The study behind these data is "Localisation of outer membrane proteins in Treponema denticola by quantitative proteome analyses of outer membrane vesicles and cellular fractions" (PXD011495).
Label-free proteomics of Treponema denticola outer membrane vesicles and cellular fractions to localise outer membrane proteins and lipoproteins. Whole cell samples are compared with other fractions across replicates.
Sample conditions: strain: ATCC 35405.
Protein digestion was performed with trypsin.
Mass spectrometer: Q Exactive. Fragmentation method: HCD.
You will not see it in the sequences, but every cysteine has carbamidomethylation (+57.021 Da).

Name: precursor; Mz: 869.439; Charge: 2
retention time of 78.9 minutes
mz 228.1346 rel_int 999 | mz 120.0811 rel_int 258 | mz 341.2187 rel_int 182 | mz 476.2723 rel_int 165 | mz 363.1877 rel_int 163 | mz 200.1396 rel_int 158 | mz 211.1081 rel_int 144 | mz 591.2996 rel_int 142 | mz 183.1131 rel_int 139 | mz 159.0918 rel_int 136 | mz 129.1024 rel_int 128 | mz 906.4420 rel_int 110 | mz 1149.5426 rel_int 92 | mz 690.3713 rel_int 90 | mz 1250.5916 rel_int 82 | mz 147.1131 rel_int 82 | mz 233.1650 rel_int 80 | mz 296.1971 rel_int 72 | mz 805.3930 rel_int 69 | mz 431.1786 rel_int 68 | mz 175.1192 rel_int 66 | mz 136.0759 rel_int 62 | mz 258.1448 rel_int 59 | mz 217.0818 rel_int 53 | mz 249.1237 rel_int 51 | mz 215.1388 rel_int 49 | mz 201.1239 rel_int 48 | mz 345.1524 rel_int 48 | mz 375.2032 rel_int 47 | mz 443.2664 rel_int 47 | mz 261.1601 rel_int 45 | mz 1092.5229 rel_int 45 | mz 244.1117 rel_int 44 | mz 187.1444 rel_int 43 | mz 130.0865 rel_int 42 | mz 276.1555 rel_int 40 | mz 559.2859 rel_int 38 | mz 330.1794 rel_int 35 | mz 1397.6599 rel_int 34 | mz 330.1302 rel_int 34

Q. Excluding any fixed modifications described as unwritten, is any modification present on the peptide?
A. No, none.

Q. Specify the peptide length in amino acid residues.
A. It has 15 residues.

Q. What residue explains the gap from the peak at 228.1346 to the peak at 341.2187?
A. The residue matching the gap of 113.0841 is leucine or isoleucine (L/I), residue mass 113.0841.

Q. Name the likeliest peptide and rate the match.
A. {"LNLFTGWTDVDLSEK": "confident, 99%"}

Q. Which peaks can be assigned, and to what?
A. F immonium (120.08), y1-H2O (129.10), y1-NH3 (130.09), y1 (147.11), W immonium (159.09), internal-LS-H2O (183.11), a2 (200.14), internal-LS (201.12), b2-NH3 (211.11), internal-TD (217.08), b2 (228.13), internal-LF-CO (233.17), internal-FT (249.12), y2-H2O (258.14), internal-LF (261.16), y2 (276.16), internal-DVD (330.13), b3 (341.22), y3 (363.19), internal-NLF (375.20), internal-TDVD (431.18), y4 (476.27), y5 (591.30), y6 (690.37), y7 (805.39), y8 (906.44), y9 (1092.52), y10 (1149.54), y11 (1250.59), y12 (1397.66)

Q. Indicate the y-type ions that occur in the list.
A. y1, y2, y3, y4, y5, y6, y7, y8, y9, y10, y11 and y12.

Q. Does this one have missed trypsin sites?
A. Missed cleavages: none.

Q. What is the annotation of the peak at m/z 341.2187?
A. m/z: 341.2187 | Ion: b3 | Description: the first 3 residues (LNL), charge 1+